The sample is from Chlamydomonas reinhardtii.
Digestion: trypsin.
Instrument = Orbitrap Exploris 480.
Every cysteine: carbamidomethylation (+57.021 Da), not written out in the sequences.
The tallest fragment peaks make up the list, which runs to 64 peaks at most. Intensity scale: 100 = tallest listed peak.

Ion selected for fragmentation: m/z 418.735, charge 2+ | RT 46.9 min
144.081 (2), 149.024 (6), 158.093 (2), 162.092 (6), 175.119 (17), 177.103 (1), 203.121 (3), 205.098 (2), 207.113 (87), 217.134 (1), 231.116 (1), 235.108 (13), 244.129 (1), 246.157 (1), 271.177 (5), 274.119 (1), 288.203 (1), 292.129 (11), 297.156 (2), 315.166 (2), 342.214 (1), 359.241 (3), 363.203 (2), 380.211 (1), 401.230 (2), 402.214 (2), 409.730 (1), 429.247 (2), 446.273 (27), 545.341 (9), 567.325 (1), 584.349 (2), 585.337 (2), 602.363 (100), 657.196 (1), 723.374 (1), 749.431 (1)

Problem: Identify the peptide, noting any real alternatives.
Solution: SFGVSAIR
Confidence: 99%

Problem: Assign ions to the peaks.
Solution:
| m/z | ion |
|---|---|
| 158.093 | y1-NH3 |
| 175.119 | y1 |
| 177.103 | internal-FG-CO |
| 205.098 | internal-FG |
| 207.113 | a2 |
| 235.108 | b2 |
| 244.129 | internal-GVS |
| 271.177 | y2-NH3 |
| 274.119 | b3-H2O |
| 288.203 | y2 |
| 292.129 | b3 |
| 315.166 | internal-GVSA |
| 342.214 | y3-NH3 |
| 359.241 | y3 |
| 409.730 | prec-H2O 2+ |
| 429.247 | y4-NH3 |
| 446.273 | y4 |
| 545.341 | y5 |
| 584.349 | y6-H2O |
| 585.337 | y6-NH3 |
| 602.363 | y6 |
| 749.431 | y7 |

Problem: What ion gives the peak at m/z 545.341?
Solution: m/z 545.341 = y5; the last 5 residues (VSAIR), charge 1+.

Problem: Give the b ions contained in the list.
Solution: b2 and b3.

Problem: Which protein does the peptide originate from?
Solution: Glycoside hydrolase (CHLRE_03g171050v5, A0A2K3DX29), residues 54 to 61.